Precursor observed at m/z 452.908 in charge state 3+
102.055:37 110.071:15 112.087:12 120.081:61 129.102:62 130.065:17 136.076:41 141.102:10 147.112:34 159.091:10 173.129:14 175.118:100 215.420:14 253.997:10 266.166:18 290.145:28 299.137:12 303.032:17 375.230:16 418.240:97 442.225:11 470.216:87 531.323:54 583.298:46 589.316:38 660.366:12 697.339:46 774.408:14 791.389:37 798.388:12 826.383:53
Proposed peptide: C[Pyro-carbamidomethyl]RGILNEIKDR
Match confidence: more likely than not
Neutral mass: 1355.702 Da
Ions assigned: 175.118 y1, 418.240 y3, 470.216 b4, 531.323 y4, 826.383 b7, 697.339 b6, 583.298 b5, 102.055 immonium E, 290.145 y2, 266.166 y4++, 774.408 y6, 798.388 a7, 660.366 y5, 112.087 immonium R-NH3, 442.225 a4

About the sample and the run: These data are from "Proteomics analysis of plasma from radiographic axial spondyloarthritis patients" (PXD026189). The analysed material came from Homo sapiens. Experimental condition: material: depleted plasma; treatment: adalimumab; clinical group: axial spondyloarthritis, responder. Enzyme: trypsin. MS/MS acquired on Q Exactive HF.